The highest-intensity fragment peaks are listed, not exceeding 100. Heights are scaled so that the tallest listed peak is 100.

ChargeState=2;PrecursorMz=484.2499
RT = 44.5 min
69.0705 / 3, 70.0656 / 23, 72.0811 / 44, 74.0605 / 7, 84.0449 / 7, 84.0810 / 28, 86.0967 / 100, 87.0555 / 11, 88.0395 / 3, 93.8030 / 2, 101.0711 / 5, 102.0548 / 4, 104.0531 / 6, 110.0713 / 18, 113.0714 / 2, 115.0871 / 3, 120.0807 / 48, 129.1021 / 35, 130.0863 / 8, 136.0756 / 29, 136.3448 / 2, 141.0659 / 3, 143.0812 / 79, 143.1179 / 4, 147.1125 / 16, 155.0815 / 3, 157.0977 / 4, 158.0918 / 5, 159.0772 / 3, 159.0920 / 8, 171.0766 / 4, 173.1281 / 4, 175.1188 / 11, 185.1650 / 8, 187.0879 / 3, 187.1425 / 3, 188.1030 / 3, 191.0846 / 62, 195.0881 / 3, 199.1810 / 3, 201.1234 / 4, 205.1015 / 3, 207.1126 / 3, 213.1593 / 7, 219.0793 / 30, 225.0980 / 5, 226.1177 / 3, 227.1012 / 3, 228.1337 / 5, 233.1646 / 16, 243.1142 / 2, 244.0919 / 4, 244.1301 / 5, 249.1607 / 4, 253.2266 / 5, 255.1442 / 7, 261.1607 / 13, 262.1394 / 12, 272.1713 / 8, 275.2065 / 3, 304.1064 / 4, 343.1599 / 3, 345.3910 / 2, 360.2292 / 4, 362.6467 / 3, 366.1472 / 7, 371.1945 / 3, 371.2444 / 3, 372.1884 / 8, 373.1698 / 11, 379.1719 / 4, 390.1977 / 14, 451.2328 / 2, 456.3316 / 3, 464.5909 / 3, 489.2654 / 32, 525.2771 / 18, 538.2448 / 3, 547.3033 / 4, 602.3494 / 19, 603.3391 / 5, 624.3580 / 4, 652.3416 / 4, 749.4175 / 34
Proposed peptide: SMFLVQDK, 99%
Modified residues: none
Theoretical neutral mass: 966.4845 Da
Cleavages seen: 6 of 7
Residues whose order the peaks leave open: S1-M2
Ions assigned: 72.0811: imm(V) | 84.0449: imm(Q-NH3) | 84.0810: imm(K-NH3) | 86.0967: imm(L/I) | 88.0395: imm(D) | 101.0711: imm(Q) | 104.0531: imm(M) | 120.0807: imm(F) | 129.1021: y1-H2O | 130.0863: y1-NH3 | 147.1125: y1 | 185.1650: int(LV-CO) | 191.0846: a2 | 213.1593: int(LV) | 219.0793: b2 | 228.1337: int(VQ) | 233.1646: int(FL-CO) | 244.0919: int(QD) | 244.1301: y2-H2O | 261.1607: int(FL) | 262.1394: y2 | 343.1599: int(VQD) | 360.2292: int(FLV) | 366.1472: b3 | 372.1884: y3-H2O | 373.1698: y3-NH3 | 390.1977: y3 | 489.2654: y4 | 602.3494: y5 | 749.4175: y6

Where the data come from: Sample species: Maribacter sp. MAR_2009_72. Conditions of this sample: strain: MAR_2009_72 (DSM 29384); material: cells; medium: HaHa_100V with 0.3 g/L casamino acids; treatment: galactose; dose: 2 g/L; time: harvest at OD600 0.25. The digesting enzyme was trypsin. Fragmentation by HCD; spectra measured on Q Exactive HF.